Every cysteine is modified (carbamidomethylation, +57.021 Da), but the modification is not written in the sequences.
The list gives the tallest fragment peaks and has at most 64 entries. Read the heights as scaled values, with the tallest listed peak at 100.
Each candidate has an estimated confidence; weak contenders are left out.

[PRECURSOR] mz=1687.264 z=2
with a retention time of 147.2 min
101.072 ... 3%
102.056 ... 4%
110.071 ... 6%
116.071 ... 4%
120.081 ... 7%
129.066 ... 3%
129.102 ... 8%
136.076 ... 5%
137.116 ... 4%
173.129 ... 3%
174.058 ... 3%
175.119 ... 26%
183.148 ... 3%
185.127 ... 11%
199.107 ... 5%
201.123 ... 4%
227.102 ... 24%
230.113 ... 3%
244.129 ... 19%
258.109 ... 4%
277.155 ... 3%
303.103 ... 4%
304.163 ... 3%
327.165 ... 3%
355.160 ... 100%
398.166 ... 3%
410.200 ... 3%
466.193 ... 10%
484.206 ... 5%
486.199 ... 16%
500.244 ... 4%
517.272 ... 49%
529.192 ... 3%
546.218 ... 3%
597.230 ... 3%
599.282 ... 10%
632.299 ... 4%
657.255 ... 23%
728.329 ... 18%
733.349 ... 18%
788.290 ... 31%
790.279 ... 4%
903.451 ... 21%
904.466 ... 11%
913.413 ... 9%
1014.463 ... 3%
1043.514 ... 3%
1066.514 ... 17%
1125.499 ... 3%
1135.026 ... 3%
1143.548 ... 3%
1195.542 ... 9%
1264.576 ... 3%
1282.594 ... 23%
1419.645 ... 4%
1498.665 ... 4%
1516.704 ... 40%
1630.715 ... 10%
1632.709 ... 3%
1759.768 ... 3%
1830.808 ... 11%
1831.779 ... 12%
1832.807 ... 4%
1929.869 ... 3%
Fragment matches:
mz,ion
175.119,y1 +R
304.163,y2 +E
517.272,y4 +NV
632.299,y5 +D
733.349,y6 +T
903.451,y8 +GL
1066.514,y9 +Y
1195.542,y10 +E
1282.594,y11 +S
1419.645,y12 +H
1516.704,y13 +P
1630.715,y14 +N
1759.768,y15 +E
1830.808,y16 +A
1929.869,y17 +V
174.058,b1 +(+42.01)-M
303.103,b2 +E
529.192,b4 +PE
657.255,b5 +Q
788.290,b6 +M
500.244,y4-NH3
1264.576,y11-H2O
1498.665,y13-H2O
1135.026,y20-H2O++
199.107,internal-EP-CO
227.102,internal-EP
230.113,internal-QT
258.109,internal-EQ
355.160,internal-PEQ
484.206,internal-EPEQ
486.199,internal-PEQM
599.282,internal-PEQML
728.329,internal-PEQMLE
101.072,Imm-Q
102.056,Imm-E
110.071,Imm-H
136.076,Imm-Y
Rank 1: (+42.01)-MEPEQMLEGQTQVAENPHSEYGLTDNVER [firm]
Mods: acetylation on the N-terminus | Elemental formula: C140H217N39O54S2 | Calculated monoisotopic mass: 3372.4874 Da | Matched intensity: 78% | Bonds covered: 20 of 28 | From protein: Protein dpy-30 homolog (DPY30, Q9C005) | Position in protein: 1-29 | Residues whose order the peaks leave open: P3-E4, L7-Q12, G22-L23, N26-V27

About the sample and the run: Sample from Homo sapiens. Conditions of this sample: material: breast tumour tissue (FFPE) spiked with super-SILAC mix. Protease: trypsin. Acquired with HCD fragmentation.